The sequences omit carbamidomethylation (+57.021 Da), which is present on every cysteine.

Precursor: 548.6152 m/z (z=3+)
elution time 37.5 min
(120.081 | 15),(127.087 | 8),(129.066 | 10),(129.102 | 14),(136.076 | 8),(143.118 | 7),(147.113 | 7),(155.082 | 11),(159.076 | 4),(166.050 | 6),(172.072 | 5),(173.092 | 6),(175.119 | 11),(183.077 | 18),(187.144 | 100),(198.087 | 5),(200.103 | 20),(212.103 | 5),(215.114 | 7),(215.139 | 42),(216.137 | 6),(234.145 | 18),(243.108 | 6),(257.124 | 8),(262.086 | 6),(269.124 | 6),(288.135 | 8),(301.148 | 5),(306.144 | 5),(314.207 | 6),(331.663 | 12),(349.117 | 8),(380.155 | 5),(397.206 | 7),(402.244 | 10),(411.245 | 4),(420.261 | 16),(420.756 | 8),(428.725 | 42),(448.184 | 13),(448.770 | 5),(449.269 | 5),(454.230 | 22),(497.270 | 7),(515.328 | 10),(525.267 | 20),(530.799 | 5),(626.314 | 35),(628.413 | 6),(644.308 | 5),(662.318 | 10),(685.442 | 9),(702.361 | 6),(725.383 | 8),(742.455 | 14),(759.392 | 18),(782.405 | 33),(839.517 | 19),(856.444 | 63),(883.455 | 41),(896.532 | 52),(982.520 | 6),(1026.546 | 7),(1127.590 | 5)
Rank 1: TLVSNM[Oxidation]VTGVTAGYSK
ID confidence: firm
Modified residues: oxidation on M6; Calculated mass: 1642.8236 Da; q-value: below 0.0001; Organism: Frankia alni; Neutral mass: 1642.824 Da; Residues the ladder does not order: T1-L2, S4-M6
Labelled peaks: 129.102 (y1-H2O), 136.076 (imm(Y)), 147.113 (y1), 155.082 (TA-H2O internal), 159.076 (TG internal), 173.092 (TA internal), 187.144 (a2), 215.139 (b2), 216.137 (y2-H2O), 234.145 (y2), 262.086 (NM[Oxidation] internal), 314.207 (b3), 349.117 (SNM[Oxidation] internal), 397.206 (y3), 448.184 (VSNM[Oxidation] internal), 454.230 (y4), 497.270 (b5-H2O), 525.267 (y5), 626.314 (y6), 644.308 (b6-H2O), 662.318 (b6), 725.383 (y7), 782.405 (y8), 883.455 (y9), 982.520 (y10)
Further peaks fit a co-eluting peptide: GAGGGAFTGLPGGAYHVR, 3+, precursor 548.95. Ions: 129.066 (b2), 175.119 (y1), 243.108 (b4), 411.245 (y3), 759.392 (y7), 856.444 (y8), 1026.546 (y10), 1127.590 (y11)

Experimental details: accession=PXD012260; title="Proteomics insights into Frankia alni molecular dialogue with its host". Sample source (organism): Frankia alni ACN14a. Experimental condition: strain: ACN14a. Proteolytic enzyme: trypsin. Acquisition instrument: Q Exactive.